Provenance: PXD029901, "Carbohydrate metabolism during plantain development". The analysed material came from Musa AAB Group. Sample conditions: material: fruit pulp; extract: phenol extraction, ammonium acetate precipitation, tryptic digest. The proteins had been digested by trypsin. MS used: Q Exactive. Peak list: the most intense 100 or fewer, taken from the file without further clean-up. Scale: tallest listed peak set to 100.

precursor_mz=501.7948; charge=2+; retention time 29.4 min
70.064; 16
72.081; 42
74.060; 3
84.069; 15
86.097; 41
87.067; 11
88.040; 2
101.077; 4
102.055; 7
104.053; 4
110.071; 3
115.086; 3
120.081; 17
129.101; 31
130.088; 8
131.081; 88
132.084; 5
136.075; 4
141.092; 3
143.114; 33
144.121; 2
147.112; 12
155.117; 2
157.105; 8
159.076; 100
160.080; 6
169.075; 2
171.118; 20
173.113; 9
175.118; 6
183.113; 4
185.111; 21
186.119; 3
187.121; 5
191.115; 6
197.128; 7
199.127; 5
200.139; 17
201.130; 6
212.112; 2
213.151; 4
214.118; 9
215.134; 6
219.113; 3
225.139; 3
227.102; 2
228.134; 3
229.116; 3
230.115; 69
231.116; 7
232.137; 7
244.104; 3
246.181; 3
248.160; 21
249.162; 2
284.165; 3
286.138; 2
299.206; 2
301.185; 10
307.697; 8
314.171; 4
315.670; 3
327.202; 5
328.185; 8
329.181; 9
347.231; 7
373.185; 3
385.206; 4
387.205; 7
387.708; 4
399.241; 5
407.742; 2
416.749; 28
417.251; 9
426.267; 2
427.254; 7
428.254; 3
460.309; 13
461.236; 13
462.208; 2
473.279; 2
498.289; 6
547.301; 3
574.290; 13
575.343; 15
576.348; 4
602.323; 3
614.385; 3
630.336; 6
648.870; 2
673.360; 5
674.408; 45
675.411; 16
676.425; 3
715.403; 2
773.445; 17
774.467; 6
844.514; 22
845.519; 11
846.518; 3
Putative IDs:
- SAAVVDLVTK (99%)
Modified residues: none; Chemical formula: C44H79N11O15; Calculated mass: 1001.5757 Da; Bond coverage: 8 of 9; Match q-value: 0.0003; Neutral mass: 1001.575 Da; Residues whose order the peaks leave open: S1-A2
Annotation: 159.076 = b2, 131.081 = a2, 230.115 = b3, 674.408 = y6, 72.081 = imm. V, 86.097 = imm. L/I, 129.101 = y1-H2O, 844.514 = y8, 248.160 = y2, 675.411 = y6 iso1, 575.343 = y5, 460.309 = y4, 147.112 = y1, 845.519 = y8 iso1, 301.185 = a4, 329.181 = b4, 130.088 = y1-NH3, 328.185 = internal VDL, 427.254 = internal VVDL, 347.231 = y3, 231.116 = b3 iso1, 160.080 = b2 iso1, 132.084 = a2 iso1, 576.348 = y5 iso1, 385.206 = internal AVVD, 314.171 = internal VVD, 428.254 = internal VVDL iso1, 229.116 = internal DL, 74.060 = imm. T, 846.518 = y8 iso2, 88.040 = imm. D, 249.162 = y2 iso1
Probably mixed in: GGVLVLGGDGR (2+, m/z 500.28): 175.118 = y1, 214.118 = b3, 327.202 = b4, 426.267 = b5, 574.290 = y6, 673.360 = y7